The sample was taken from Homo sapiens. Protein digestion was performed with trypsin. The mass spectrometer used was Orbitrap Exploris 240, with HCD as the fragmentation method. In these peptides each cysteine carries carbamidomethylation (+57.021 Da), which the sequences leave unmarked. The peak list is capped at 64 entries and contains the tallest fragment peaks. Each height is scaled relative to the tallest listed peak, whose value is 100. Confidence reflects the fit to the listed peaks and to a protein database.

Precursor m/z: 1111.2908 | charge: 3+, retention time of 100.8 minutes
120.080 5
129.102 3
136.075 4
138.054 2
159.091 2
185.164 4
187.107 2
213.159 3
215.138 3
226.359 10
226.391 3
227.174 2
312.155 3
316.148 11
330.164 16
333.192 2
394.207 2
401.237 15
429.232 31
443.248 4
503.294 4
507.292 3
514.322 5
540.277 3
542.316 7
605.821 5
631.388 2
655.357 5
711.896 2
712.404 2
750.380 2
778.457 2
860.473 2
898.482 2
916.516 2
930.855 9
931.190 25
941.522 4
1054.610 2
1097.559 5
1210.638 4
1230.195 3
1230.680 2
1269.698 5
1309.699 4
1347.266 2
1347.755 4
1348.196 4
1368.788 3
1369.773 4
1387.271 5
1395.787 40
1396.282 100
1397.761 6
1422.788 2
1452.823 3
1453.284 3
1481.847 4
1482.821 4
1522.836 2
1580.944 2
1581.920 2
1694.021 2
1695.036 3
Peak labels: y2 at 333.192, y4 at 503.294, y5 at 631.388, y6 at 778.457, y7 at 941.522, y8 at 1054.610, y10 at 1269.698, y11 at 1368.788, y12 at 1481.847, y13 at 1580.944, y14 at 1694.021, y23^2 at 1347.266, y24^2 at 1395.787, b2 at 215.138, b3 at 330.164, b4 at 429.232, b5 at 542.316, y1-18 at 129.102, y24-17^2 at 1387.271, b3-18 at 312.155, a4 at 401.237, a5 at 514.322, int(TDV) at 316.148, int(PPQA) at 394.207, int(PPQAI) at 507.292, immonium F at 120.080, immonium Y at 136.075, immonium W at 159.091, y24^2 iso1 at 1396.282, y14 iso1 at 1695.036
Peptide: ITDVIPPQAINEFTVLVLVNTIYFKGLWK (99%)
Modified residues: none | Error: -3.8 ppm | Explained intensity: 67% | From protein: Antithrombin-III (SERPINC1, P41361) | Protein's organism: Bos taurus